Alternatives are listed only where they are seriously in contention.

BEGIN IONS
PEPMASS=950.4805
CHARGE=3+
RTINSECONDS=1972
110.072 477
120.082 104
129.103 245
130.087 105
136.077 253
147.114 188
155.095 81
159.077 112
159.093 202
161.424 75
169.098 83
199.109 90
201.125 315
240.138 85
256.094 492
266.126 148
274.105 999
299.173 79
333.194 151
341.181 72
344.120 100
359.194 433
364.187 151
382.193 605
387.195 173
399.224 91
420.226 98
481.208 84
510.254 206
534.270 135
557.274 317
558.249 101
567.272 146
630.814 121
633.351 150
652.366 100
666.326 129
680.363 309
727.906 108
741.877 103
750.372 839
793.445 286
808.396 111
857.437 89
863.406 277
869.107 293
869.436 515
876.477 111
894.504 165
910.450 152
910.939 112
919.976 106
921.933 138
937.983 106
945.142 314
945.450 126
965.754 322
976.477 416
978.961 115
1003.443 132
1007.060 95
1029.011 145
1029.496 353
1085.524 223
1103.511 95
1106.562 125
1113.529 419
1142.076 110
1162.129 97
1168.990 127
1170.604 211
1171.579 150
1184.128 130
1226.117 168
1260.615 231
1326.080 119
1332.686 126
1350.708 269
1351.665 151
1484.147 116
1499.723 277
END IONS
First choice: MLHQGLLTINNDPAAFHIDDVNSWK
Confidence: 0.99
Mods: none
Monoisotopic mass: 2848.3966 Da
Explained intensity: 59%
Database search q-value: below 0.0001
Ion assignments:
750.372  y13^2
382.193  b3
869.436  y23^3 iso1
110.072  imm H
1113.529  y9
976.477  y8
557.274  y9^2
680.363  b6
869.107  y23^3
793.445  b7
863.406  y7
1499.723  y13
1350.708  b12
129.103  y1-H2O
1260.615  y10
1085.524  y19^2
1170.604  y21^2
510.254  b4
159.093  imm W
147.114  y1
1226.117  y22-NH3^2
894.504  b8
333.194  y2
364.187  b3-H2O
633.351  y5
266.126  internal HQ
567.272  b5
1029.011  y18^2
921.933  y16^2
534.270  y4
666.326  y11^2
1332.686  b12-H2O
630.814  y10^2
876.477  b8-H2O
1142.076  y20^2
130.087  y1-NH3
120.082  imm F
344.120  internal NND
652.366  a6
420.226  y3
240.138  internal PAA
481.208  internal HIDD
169.098  internal PA
299.173  internal QGL

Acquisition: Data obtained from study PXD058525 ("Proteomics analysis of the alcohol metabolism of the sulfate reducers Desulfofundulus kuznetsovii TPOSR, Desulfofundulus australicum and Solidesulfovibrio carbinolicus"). The digesting enzyme was trypsin. Tandem mass spectra were obtained on Orbitrap Exploris 480 by means of HCD fragmentation.